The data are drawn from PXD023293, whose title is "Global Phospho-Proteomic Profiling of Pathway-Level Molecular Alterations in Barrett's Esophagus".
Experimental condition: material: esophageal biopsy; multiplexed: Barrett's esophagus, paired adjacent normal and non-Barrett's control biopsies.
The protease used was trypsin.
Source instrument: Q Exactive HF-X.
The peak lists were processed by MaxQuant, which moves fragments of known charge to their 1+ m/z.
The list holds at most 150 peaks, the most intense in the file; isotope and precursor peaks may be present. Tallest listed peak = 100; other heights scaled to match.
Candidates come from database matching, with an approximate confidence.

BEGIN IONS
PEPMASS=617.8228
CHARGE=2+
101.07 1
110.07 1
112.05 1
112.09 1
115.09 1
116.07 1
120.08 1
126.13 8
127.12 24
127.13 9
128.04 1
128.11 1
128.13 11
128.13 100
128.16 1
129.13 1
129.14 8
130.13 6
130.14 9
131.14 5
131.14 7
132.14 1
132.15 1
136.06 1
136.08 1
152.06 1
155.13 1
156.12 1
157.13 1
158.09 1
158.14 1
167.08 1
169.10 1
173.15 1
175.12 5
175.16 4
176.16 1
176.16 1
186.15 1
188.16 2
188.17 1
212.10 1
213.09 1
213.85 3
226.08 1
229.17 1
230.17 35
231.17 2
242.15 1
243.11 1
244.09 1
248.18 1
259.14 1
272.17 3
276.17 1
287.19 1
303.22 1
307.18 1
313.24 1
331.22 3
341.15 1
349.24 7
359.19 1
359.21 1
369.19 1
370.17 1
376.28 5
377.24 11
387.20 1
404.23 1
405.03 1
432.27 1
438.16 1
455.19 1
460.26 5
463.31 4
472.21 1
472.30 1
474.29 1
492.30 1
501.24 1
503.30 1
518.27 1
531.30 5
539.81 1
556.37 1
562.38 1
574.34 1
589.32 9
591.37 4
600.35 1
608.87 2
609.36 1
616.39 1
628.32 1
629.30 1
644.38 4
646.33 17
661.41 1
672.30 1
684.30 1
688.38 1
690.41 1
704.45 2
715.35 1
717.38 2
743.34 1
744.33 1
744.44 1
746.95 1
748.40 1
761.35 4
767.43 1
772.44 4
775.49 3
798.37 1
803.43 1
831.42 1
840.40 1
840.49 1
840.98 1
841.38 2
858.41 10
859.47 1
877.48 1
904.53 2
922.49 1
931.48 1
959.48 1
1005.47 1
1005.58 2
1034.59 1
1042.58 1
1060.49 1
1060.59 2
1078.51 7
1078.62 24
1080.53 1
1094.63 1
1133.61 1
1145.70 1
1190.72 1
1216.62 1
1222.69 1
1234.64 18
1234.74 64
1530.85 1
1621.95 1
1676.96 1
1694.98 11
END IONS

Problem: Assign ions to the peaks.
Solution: 175.12 y1, 276.17 y2, 404.23 y3, 518.27 y4, 646.33 y5, 761.35 y6, 858.41 y7, 377.24 b1, 474.29 b2, 589.32 b3, 717.38 b4, 831.42 b5, 959.48 b6, 158.09 y1-NH3, 259.14 y2-NH3, 387.20 y3-NH3, 501.24 y4-NH3, 628.32 y5-H2O, 629.30 y5-NH3, 743.34 y6-H2O, 744.33 y6-NH3, 840.40 y7-H2O, 841.38 y7-NH3, 349.24 a1, 803.43 a5, 931.48 a6, 1234.64 prec, 341.15 internal PN[Deamidated]Q, 455.19 internal PN[Deamidated]QN, 472.21 internal QNQT, 684.30 internal PN[Deamidated]QNQT, 101.07 Q immonium, 112.09 R-NH3 immonium, 120.08 F immonium, 230.17 tag ion, 126.13 tag reporter, 127.12 tag reporter, 127.13 tag reporter, 128.13 tag reporter, 128.13 tag reporter, 129.13 tag reporter, 129.14 tag reporter, 130.13 tag reporter, 130.14 tag reporter, 131.14 tag reporter, 131.14 tag reporter, 132.14 tag reporter 13C, 132.15 tag reporter 13C, 231.17 tag ion 13C

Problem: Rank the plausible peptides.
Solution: [TMT6plex]-FPN[Deamidated]QNQTR
Confidence: almost certain

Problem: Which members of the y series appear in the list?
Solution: y1, y2, y3, y4, y5, y6 and y7.

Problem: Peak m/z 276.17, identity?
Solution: It is y2 at m/z 276.17: the last 2 residues (TR), charge 1+.